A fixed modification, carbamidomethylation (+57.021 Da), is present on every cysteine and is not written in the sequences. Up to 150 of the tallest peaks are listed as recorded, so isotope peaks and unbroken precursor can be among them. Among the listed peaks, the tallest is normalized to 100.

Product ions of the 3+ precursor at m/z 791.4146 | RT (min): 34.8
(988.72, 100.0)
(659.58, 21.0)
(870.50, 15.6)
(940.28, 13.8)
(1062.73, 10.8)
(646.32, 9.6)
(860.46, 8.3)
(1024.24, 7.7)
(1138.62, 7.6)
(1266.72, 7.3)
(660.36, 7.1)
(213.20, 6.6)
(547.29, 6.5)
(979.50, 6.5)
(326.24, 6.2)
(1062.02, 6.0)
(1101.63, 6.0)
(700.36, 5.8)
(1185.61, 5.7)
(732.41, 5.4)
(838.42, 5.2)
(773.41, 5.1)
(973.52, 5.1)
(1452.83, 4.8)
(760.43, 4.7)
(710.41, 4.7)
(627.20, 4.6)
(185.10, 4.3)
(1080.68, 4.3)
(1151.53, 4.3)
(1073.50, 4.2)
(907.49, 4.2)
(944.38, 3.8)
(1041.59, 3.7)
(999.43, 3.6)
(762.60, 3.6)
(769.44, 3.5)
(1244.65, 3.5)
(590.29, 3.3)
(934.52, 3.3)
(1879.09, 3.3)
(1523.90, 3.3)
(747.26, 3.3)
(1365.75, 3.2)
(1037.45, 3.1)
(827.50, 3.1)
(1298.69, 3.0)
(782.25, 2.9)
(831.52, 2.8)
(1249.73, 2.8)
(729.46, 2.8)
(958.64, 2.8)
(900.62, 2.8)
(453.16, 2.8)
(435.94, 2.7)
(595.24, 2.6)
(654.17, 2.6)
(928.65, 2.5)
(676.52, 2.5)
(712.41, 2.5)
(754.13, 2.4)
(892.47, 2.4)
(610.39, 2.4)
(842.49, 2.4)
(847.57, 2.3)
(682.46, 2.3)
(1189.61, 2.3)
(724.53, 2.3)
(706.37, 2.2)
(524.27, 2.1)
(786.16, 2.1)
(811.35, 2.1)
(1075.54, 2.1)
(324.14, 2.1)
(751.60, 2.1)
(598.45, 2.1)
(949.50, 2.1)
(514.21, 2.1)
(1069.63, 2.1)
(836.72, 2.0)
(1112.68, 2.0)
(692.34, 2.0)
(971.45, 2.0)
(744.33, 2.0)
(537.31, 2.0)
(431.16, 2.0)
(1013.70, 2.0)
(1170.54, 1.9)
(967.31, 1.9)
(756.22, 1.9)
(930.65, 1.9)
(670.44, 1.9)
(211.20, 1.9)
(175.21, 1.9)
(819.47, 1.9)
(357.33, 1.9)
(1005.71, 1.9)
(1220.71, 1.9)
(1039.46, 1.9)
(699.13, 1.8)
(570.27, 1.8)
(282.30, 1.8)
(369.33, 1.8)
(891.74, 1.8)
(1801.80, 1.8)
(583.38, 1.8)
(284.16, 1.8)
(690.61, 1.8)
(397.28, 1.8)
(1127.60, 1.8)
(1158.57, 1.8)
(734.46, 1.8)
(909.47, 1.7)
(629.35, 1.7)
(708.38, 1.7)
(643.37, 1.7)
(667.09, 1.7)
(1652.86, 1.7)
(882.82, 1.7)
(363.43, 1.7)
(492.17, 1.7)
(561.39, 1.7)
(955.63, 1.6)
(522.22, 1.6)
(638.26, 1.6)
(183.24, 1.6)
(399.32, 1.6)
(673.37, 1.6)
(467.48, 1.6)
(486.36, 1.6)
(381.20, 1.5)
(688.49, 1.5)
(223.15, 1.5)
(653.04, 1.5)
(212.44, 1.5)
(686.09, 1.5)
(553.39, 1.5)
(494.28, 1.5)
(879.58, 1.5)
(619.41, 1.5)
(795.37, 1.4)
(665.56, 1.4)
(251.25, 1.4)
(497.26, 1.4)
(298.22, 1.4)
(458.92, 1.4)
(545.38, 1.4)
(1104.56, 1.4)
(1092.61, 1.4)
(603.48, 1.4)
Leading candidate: LVLAPPEEASVQFGSDAAGMVKR - firm
Calculated monoisotopic mass: 2371.2206 Da | Matched intensity: 37%
Peak labels: 988.72 y19(2+), 659.58 y19(3+), 940.28 y18(2+), 1024.24 y20(2+), 1138.62 y11, 1266.72 y12, 213.20 b2, 326.24 b3, 732.41 y7, 973.52 y10-18, 1452.83 y14, 1080.68 y21(2+), 762.60 y15(2+), 590.29 y5, 934.52 y9, 1879.09 y18, 1523.90 y15, 1365.75 y13, 831.52 b8-18

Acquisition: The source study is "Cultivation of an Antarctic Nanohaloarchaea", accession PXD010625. Sample conditions: run type: fraction series; organism: Candidatus Nanohaloarchaeum antarcticus with Halorubrum lacusprofundi (enrichment co-culture); material: cells (whole cell protein extract); extract: SDS-PAGE gel slice, in-gel trypsin digest; fraction: gel slice 95-175 kDa. The protease used was trypsin. The mass spectrometer used for acquisition was Orbitrap Fusion Lumos. The fragment scans are low resolution (about ±0.5 m/z).